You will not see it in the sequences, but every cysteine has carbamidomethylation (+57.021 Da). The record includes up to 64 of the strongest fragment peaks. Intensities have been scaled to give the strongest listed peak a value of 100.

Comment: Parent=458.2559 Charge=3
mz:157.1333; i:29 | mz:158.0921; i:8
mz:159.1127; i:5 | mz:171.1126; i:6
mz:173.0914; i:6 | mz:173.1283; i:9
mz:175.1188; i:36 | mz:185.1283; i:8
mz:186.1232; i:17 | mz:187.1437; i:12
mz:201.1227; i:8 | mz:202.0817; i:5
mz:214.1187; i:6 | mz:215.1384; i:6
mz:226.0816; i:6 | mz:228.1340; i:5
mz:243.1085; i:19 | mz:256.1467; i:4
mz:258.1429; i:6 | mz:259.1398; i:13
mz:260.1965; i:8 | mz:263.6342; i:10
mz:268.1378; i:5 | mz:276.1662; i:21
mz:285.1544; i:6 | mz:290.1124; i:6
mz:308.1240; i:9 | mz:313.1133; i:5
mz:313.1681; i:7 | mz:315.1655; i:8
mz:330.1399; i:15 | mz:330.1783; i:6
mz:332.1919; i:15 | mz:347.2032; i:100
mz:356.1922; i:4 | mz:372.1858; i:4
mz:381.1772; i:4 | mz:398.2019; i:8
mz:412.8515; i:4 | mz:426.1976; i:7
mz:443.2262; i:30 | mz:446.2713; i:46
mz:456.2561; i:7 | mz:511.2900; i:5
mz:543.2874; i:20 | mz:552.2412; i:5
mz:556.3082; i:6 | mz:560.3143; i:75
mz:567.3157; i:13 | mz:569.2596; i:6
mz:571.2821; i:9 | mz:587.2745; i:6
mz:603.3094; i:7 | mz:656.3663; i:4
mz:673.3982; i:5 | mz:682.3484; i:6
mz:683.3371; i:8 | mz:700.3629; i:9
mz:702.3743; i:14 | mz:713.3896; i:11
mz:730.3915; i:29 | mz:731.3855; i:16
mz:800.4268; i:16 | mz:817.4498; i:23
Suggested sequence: LSNQISGLNVATR
Match confidence: near certain, 99%
Lower-ranked matches: -
Mods: none
Calculated mass: 1371.7470 Da
Precursor error: -0.8 ppm
Cleavages seen: 10 of 12
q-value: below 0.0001
Taxon: Pseudomonas aeruginosa
Order not fixed by the main ion series: L1-S2, S6-G7
Labelled peaks: {"y1": 175.1188, "y2": 276.1662, "y3": 347.2032, "y4": 446.2713, "y5": 560.3143, "y6": 673.3982, "y8": 817.4498, "b2": 201.1227, "b3": 315.1655, "b4": 443.2262, "b5": 556.3082, "b7": 700.3629, "y1-NH3": 158.0921, "y2-NH3": 259.1398, "y3-NH3": 330.1783, "y5-NH3": 543.2874, "y6-NH3": 656.3663, "y7-NH3": 713.3896, "y8-NH3": 800.4268, "b4-NH3": 426.1976, "b7-H2O": 682.3484, "b7-NH3": 683.3371, "a2": 173.1283, "internal GL": 171.1126, "internal AT": 173.0914, "internal NV-CO": 186.1232, "internal SN": 202.0817, "internal NV": 214.1187, "internal LN": 228.1340, "internal NQ": 243.1085, "internal ISG": 258.1429, "internal GLN": 285.1544, "internal SNQ": 330.1399, "internal NQI": 356.1922, "internal SGLN": 372.1858}

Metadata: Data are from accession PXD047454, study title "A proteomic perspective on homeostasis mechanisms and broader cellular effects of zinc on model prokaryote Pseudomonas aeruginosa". Sampled organism(s): Pseudomonas aeruginosa PAO1. Proteomic study of how zinc availability affects Pseudomonas aeruginosa, comparing cultures grown in M9 minimal medium with or without 14.2 µM added Zn2+. Strain MPAO1 and a cntM knockout unable to make the zinc-complexing metabolite pseudopaline were used, with biological triplicates analysed by both DDA and DIA. Recorded for this sample: material: cells; medium: M9 minimal medium; time: 16 h (mid-log phase). For digestion, trypsin was used. What were the spectra measured on? Q Exactive.